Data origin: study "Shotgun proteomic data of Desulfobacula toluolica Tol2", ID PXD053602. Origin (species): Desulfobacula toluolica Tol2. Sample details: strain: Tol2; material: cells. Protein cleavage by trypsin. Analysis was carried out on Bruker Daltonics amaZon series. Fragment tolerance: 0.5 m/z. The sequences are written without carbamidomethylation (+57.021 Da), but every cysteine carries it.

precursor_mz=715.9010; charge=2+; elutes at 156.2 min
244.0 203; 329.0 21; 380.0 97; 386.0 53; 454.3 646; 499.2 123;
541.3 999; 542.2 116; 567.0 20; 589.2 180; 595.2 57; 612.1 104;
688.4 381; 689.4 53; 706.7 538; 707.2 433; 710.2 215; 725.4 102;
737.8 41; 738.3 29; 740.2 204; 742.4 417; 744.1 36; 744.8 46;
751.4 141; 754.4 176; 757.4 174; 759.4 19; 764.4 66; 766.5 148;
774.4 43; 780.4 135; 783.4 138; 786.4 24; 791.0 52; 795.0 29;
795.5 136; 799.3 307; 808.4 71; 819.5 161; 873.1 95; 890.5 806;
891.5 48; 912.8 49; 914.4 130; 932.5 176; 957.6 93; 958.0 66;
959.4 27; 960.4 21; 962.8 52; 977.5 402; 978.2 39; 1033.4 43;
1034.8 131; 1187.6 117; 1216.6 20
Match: DVNGILMFSPLPK, secure
PTMs: none; Theoretical neutral mass: 1429.7639 Da; Precursor mass error: +16.4 ppm; Matched intensity: 52%; Bonds covered: 8 of 12; Taxon: Desulfobacula toluolica
What each peak is:
* 454.3 = y4
* 541.3 = y5
* 688.4 = y6
* 819.5 = y7
* 932.5 = y8
* 1216.6 = y11
* 329.0 = b3
* 499.2 = b5
* 890.5 = b8
* 977.5 = b9
* 1187.6 = b11
* 595.2 = b6-NH3
* 725.4 = b7-H2O
* 959.4 = b9-H2O
* 706.7 = parent-H2O^2
* 542.2 = y5 M+1
* 689.4 = y6 M+1
* 891.5 = b8 M+1